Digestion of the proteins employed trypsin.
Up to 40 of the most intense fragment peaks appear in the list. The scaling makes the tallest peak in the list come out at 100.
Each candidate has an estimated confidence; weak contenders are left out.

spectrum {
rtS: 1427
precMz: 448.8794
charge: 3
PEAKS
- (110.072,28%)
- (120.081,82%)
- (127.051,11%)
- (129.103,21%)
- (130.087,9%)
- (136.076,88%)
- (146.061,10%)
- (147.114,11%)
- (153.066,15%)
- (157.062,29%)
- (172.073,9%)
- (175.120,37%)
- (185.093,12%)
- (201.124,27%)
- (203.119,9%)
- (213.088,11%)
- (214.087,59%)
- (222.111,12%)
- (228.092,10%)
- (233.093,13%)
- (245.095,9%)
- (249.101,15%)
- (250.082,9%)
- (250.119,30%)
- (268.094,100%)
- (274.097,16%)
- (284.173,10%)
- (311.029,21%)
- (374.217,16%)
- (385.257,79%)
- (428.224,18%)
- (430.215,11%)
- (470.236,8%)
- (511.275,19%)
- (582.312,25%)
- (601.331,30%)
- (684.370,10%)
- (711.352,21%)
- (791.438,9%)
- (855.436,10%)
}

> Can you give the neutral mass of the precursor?
Mass (neutral) 1343.616 Da, computed as (m/z − 1.00728) × 3.

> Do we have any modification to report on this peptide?
No, nothing to report.

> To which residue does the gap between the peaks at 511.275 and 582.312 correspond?
Delta = 71.037; match: alanine (A) (residue mass 71.037).

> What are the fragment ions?
175.120 y1 +R; 374.217 y3 +AQ; 511.275 y4 +H; 582.312 y5 +A; 711.352 y6 +E; 470.236 y8++ +DL; 172.073 b2 +GN; 110.072 imm. H; 120.081 imm. F

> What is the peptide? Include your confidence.
GNFSDLEAHAQR
Reliability: 0.99

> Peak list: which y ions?
y1, y3, y4, y5, y6 and y8.